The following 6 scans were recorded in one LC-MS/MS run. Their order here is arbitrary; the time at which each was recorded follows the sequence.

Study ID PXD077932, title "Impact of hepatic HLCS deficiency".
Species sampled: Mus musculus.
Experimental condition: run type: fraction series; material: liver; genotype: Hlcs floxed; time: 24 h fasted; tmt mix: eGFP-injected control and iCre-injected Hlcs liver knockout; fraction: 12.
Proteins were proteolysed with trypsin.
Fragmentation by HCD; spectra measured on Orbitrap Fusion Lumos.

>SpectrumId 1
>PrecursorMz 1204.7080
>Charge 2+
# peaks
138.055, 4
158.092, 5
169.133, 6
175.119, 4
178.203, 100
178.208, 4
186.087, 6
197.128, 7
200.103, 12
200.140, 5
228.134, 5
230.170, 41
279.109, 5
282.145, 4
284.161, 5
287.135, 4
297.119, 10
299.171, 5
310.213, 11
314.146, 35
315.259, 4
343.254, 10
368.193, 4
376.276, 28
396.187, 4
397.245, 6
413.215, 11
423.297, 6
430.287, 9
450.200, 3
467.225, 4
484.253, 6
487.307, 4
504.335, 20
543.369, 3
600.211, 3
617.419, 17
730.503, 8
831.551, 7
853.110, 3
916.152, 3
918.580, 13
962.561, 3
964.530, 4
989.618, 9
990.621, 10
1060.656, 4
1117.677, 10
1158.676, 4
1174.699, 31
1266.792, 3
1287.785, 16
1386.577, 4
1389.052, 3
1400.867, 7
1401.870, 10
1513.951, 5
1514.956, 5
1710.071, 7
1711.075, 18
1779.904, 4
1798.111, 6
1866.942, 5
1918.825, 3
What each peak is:
| m/z | ion |
|---|---|
| 376.28 | y1 +K[TMT6plex] |
| 504.34 | y2 +Q |
| 617.42 | y3 +L |
| 730.50 | y4 +L |
| 831.55 | y5 +T |
| 918.58 | y6 +S |
| 989.62 | y7 +A |
| 1060.66 | y8 +A |
| 1117.68 | y9 +G |
| 1174.70 | y10 +G |
| 1287.79 | y11 +L |
| 1400.87 | y12 +L |
| 1513.95 | y13 +L |
| 1710.07 | y15 +PV |
| 186.09 | b2 +NA |
| 314.15 | b3 +Q |
| 413.22 | b4 +V |
| 484.25 | b5 +A |
| 487.31 | y2-NH3 |
| 297.12 | b3-NH3 |
| 396.19 | b4-NH3 |
| 467.23 | b5-NH3 |
| 158.09 | a2 |
| 169.13 | int. PV-CO |
| 197.13 | int. PV |
| 200.10 | int. AQ |
| 200.14 | int. QV-CO |
| 228.13 | int. QV |
| 284.16 | int. SPV |
| 287.14 | int. AQS |
| 299.17 | int. AQV |
| 310.21 | int. PVL |
| 397.25 | int. SPVL |
| 423.30 | int. PVLL |
| 230.17 | whole tag |
| 990.62 | y7 13C |
| 1401.87 | y12 13C |
| 1514.96 | y13 13C |
Leading candidate: NAQVAQSPVLLLGGAASTLLQK[TMT6plex] [0.99]
RT: 76.1 min

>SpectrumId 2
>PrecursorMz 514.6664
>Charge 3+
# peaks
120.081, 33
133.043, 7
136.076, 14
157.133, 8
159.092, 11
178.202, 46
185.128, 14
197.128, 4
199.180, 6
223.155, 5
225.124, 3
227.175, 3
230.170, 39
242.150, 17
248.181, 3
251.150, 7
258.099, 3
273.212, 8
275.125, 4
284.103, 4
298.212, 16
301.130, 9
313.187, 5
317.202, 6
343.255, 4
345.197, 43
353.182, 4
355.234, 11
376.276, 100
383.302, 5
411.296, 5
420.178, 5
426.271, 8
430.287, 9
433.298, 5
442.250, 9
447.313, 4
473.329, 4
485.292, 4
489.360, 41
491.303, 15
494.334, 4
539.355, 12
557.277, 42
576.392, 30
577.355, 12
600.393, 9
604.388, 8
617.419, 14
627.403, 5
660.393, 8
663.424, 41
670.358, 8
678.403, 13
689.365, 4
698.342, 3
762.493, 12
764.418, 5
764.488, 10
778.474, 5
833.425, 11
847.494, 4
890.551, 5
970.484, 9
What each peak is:
| m/z | ion |
|---|---|
| 376.28 | y1 +K[TMT6plex] |
| 489.36 | y2 +I |
| 576.39 | y3 +S |
| 663.42 | y4 +S |
| 762.49 | y5 +V |
| 890.55 | y6 +Q |
| 185.13 | b2 +LA |
| 298.21 | b3 +L |
| 411.30 | b4 +I |
| 539.36 | b5 +Q |
| 157.13 | a2 |
| 383.30 | a4 |
| 355.23 | int. LIQ |
| 426.27 | int. ALIQ |
| 230.17 | whole tag |
Leading candidate: LALIQLQVSSIK[TMT6plex] [0.99]
RT: 65.2 min

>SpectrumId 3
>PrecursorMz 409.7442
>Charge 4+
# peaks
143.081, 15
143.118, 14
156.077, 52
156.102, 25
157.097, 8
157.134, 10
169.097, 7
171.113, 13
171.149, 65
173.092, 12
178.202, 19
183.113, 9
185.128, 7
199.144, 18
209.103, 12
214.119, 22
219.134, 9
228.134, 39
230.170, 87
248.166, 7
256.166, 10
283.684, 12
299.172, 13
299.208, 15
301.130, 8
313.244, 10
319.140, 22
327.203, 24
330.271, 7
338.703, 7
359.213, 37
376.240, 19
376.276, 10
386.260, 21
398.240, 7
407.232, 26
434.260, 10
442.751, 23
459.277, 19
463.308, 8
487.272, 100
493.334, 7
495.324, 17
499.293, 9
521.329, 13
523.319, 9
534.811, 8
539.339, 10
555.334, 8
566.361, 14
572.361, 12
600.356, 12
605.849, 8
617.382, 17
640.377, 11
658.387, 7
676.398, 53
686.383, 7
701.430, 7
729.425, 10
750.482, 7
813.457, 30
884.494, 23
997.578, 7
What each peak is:
| m/z | ion |
|---|---|
| 156.08 | y1 +H |
| 319.14 | y2 +Y |
| 676.40 | y3 +K[TMT6plex] |
| 338.70 | y3 2+ |
| 813.46 | y4 +H |
| 407.23 | y4 2+ |
| 884.49 | y5 +A |
| 442.75 | y5 2+ |
| 997.58 | y6 +L |
| 499.29 | y6 2+ |
| 534.81 | y7 2+ +A |
| 605.85 | y9 2+ +AA |
| 199.14 | b2 +VV |
| 327.20 | b4 +AG |
| 301.13 | y2-H2O |
| 658.39 | y3-H2O |
| 171.15 | a2 |
| 299.21 | a4 |
| 214.12 | int. AAA |
| 228.13 | int. VAG |
| 256.17 | int. AAL |
| 299.17 | int. AGVA |
| 566.36 | int. AHK[TMT6plex] |
| 729.43 | int. AHK[TMT6plex]Y |
| 230.17 | whole tag |
Leading candidate: VVAGVAAALAHK[TMT6plex]YH [0.99]
RT: 49.3 min

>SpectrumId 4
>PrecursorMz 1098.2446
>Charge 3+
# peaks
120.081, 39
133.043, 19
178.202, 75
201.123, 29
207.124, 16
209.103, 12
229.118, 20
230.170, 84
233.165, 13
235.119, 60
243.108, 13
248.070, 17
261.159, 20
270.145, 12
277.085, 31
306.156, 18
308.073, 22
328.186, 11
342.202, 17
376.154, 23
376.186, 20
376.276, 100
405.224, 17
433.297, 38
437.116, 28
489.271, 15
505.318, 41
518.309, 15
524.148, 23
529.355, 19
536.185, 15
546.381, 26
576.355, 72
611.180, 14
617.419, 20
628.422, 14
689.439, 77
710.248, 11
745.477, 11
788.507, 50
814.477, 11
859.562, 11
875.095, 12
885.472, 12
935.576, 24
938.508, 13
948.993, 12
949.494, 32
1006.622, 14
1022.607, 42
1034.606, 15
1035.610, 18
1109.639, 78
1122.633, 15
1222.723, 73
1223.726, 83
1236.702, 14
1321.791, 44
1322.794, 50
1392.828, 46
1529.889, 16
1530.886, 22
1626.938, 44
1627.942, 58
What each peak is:
| m/z | ion |
|---|---|
| 376.28 | y1 +K[TMT6plex] |
| 505.32 | y2 +E |
| 576.36 | y3 +A |
| 689.44 | y4 +L |
| 788.51 | y5 +V |
| 935.58 | y6 +F |
| 1022.61 | y7 +S |
| 1109.64 | y8 +S |
| 1222.72 | y9 +L |
| 1321.79 | y10 +V |
| 1392.83 | y11 +A |
| 1529.89 | y12 +H |
| 1626.94 | y13 +P |
| 201.12 | b2 +IS |
| 270.15 | b3-H2O |
| 207.12 | int. PH-CO |
| 209.10 | int. HA |
| 229.12 | int. EV |
| 233.17 | int. LF-CO |
| 235.12 | int. PH |
| 243.11 | int. NQ |
| 248.07 | int. SC[Carbamidomethyl] |
| 261.16 | int. LF |
| 277.09 | int. M[Oxidation]E |
| 306.16 | int. PHA |
| 308.07 | int. C[Carbamidomethyl]M[Oxidation] |
| 328.19 | int. VLD |
| 342.20 | int. EVL |
| 376.15 | int. M[Oxidation]EV |
| 376.19 | int. DLF |
| 405.22 | int. PHAV |
| 437.12 | int. C[Carbamidomethyl]M[Oxidation]E |
| 489.27 | int. LDLF |
| 518.31 | int. PHAVL |
| 524.15 | int. SC[Carbamidomethyl]M[Oxidation]E |
| 536.19 | int. C[Carbamidomethyl]M[Oxidation]EV |
| 120.08 | imm(F) |
| 133.04 | imm(C(cam)) |
| 230.17 | whole tag |
| 1223.73 | y9 13C |
| 1322.79 | y10 13C |
| 1530.89 | y12 13C |
| 1627.94 | y13 13C |
Leading candidate: ISSC[Carbamidomethyl]M[Oxidation]EVLDLFLNQPHAVLSSFVLAEK[TMT6plex] [0.98]
RT: 81.1 min

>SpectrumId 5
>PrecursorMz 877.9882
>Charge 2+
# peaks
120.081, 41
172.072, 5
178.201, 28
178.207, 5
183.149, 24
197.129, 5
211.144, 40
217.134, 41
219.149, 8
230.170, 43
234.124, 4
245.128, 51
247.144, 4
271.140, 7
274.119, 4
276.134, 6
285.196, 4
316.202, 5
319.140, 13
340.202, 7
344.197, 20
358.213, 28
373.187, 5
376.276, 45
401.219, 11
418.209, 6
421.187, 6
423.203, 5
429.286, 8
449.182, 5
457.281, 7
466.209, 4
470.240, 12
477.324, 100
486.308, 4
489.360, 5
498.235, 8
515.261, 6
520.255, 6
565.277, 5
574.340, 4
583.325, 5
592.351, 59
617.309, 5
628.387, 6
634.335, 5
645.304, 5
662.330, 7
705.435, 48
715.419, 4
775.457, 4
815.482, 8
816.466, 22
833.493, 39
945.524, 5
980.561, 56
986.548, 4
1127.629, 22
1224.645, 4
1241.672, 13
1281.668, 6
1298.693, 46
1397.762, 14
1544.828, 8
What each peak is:
| m/z | ion |
|---|---|
| 376.28 | y1 +K[TMT6plex] |
| 477.32 | y2 +T |
| 592.35 | y3 +D |
| 705.44 | y4 +I |
| 833.49 | y5 +Q |
| 980.56 | y6 +F |
| 1127.63 | y7 +F |
| 1241.67 | y8 +N |
| 1298.69 | y9 +G |
| 1397.76 | y10 +V |
| 1544.83 | y11 +F |
| 211.14 | b2 +LP |
| 358.21 | b3 +F |
| 457.28 | b4 +V |
| 574.34 | y3-H2O |
| 815.48 | y5-H2O |
| 816.47 | y5-NH3 |
| 1224.65 | y8-NH3 |
| 1281.67 | y9-NH3 |
| 340.20 | b3-H2O |
| 183.15 | a2 |
| 429.29 | a4 |
| 172.07 | int. GN |
| 217.13 | int. PF-CO |
| 219.15 | int. FV-CO |
| 245.13 | int. PF |
| 247.14 | int. FV |
| 271.14 | int. VGN |
| 276.13 | int. FQ |
| 319.14 | int. GNF |
| 344.20 | int. PFV |
| 401.22 | int. PFVG |
| 418.21 | int. FVGN |
| 423.20 | int. FFQ |
| 466.21 | int. GNFF |
| 515.26 | int. PFVGN |
| 662.33 | int. PFVGNF |
| 120.08 | imm(F) |
| 230.17 | whole tag |
Leading candidate: LPFVGNFFQIDTK[TMT6plex] [0.99]
RT: 74.2 min

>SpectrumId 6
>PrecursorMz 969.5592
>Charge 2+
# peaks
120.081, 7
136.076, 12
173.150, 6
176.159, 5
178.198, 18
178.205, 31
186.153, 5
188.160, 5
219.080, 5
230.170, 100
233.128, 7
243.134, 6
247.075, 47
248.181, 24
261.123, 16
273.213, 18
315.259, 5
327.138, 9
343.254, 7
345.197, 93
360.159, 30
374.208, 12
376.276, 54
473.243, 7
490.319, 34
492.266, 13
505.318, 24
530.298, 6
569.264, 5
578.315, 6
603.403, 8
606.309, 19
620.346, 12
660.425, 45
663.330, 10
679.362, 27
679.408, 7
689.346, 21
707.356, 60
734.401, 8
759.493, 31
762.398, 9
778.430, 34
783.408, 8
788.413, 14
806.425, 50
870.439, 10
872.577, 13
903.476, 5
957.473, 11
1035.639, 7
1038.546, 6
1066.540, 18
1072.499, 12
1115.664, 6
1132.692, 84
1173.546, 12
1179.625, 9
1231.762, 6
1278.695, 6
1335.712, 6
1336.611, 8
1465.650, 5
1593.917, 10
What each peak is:
| m/z | ion |
|---|---|
| 376.28 | y1 +K[TMT6plex] |
| 490.32 | y2 +N |
| 603.40 | y3 +I |
| 660.43 | y4 +G |
| 759.49 | y5 +V |
| 872.58 | y6 +I |
| 1035.64 | y7 +Y |
| 1132.69 | y8 +P |
| 1231.76 | y9 +V |
| 1593.92 | y12 +FNT |
| 345.20 | b1 +[TMT6plex]-N[Deamidated] |
| 492.27 | b2 +F |
| 606.31 | b3 +N |
| 707.36 | b4 +T |
| 806.43 | b5 +V |
| 903.48 | b6 +P |
| 1066.54 | b7 +Y |
| 1179.63 | b8 +I |
| 1278.70 | b9 +V |
| 1335.71 | b10 +G |
| 1115.66 | y8-NH3 |
| 689.35 | b4-H2O |
| 788.41 | b5-H2O |
| 578.32 | a3 |
| 679.36 | a4 |
| 778.43 | a5 |
| 1038.55 | a7 |
| 233.13 | int. PY-CO |
| 261.12 | int. PY |
| 374.21 | int. PYI |
| 530.30 | int. PYIVG |
| 120.08 | imm(F) |
| 136.08 | imm(Y) |
| 230.17 | whole tag |
Leading candidate: [TMT6plex]-N[Deamidated]FNTVPYIVGINK[TMT6plex] [0.99]
RT: 68.5 min